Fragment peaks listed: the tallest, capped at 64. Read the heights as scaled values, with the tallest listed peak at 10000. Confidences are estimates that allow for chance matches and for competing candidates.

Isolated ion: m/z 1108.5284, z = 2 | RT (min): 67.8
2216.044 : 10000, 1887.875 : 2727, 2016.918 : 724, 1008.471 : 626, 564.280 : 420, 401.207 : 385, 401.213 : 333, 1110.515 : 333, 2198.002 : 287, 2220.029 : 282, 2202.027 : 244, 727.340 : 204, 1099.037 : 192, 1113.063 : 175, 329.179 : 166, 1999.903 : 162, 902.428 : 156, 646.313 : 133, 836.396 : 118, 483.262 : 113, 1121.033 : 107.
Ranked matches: {"TVQPGYGAQLSNSWYYPER": "90%"}
Mass error: +4.0 ppm; Bond coverage: 8 of 18; Order not fixed by the main ion series: T1-V2, P4-G5, G7-Q9, L10-W14, P17-R19
What each peak is:
2216.044 : 10000 <parent>, 1887.875 : 2727 <y16>, 2016.918 : 724 <unknown>, 1008.471 : 626 <y17 2+>, 564.280 : 420 <y4>, 401.207 : 385 <unknown>, 401.213 : 333 <y3>, 1110.515 : 333 <unknown>, 2198.002 : 287 <unknown>, 2220.029 : 282 <unknown>, 2202.027 : 244 <unknown>, 727.340 : 204 <y5>, 1099.037 : 192 <unknown>, 1113.063 : 175 <unknown>, 329.179 : 166 <b3>, 1999.903 : 162 <unknown>, 902.428 : 156 <b9>, 646.313 : 133 <b6>, 836.396 : 118 <unknown>, 483.262 : 113 <b5>, 1121.033 : 107 <unknown>.

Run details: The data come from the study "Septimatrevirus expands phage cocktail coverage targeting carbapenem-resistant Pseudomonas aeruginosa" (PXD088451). Digestion protease: trypsin. Mass spectrometer used: timsTOF HT.